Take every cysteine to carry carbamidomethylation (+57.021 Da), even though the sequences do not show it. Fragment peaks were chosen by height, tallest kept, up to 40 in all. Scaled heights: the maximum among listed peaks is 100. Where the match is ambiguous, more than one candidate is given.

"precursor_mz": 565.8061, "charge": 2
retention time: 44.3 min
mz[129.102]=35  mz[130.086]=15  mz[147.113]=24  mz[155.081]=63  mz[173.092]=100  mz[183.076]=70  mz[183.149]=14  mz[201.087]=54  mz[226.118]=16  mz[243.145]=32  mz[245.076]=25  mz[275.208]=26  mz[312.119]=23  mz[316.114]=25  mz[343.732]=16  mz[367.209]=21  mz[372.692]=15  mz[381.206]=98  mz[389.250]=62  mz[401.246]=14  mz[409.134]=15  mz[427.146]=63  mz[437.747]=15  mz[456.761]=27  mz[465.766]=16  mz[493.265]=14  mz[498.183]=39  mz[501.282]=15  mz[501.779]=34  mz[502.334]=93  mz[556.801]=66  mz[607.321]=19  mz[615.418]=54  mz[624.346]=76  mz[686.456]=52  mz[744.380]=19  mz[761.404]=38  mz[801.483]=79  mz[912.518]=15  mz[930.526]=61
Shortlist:
1. EAEDAIINKK (99%)
Mods: none
Calculated mass: 1129.5979 Da
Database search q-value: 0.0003
Termini: one end was not made by the enzyme
Stretches of unproven order: none
Assigned peaks: 129.102 (y_1-H2O), 130.086 (y_1-NH3), 147.113 (y_1), 173.092 (a_2), 183.076 (b_2-H2O), 201.087 (b_2), 243.145 (internal NK), 245.076 (internal ED), 275.208 (y_2), 312.119 (b_3-H2O), 316.114 (internal AED), 343.732 (y_6++), 389.250 (y_3), 401.246 (y_7++), 427.146 (b_4-H2O), 456.761 (y_8-H2O++), 465.766 (y_8++), 498.183 (b_5-H2O), 501.282 (y_9++), 502.334 (y_4), 556.801 (prec-H2O++), 615.418 (y_5), 686.456 (y_6), 801.483 (y_7), 912.518 (y_8-H2O), 930.526 (y_8)

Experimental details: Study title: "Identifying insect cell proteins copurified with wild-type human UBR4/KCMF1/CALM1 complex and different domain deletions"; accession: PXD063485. Species of origin: Trichoplusia ni. Human UBR4/KCMF1/CALM1 E4 ubiquitin ligase complexes (wild type and deletions of the KCMF1 ZZ-DZB domain, the UBR4 BS2 domain or the UBR4 UBL domain) were purified from insect cells. LC-MS identified insect proteins that copurify with the complexes, looking for proteins lost on domain deletion. Digests with three proteases were used to map the native N-termini of the copurified proteins. Each run is a combined search result covering several complex variants. Recorded for this sample: strain: High Five cells; material: purified recombinant human UBR4/KCMF1/CALM1 complex with copurified insect proteins; extract: HisTrap affinity and size-exclusion purification. Protein cleavage by trypsin. Mass spectrometer: Orbitrap Exploris 480. Fragmentation method: HCD.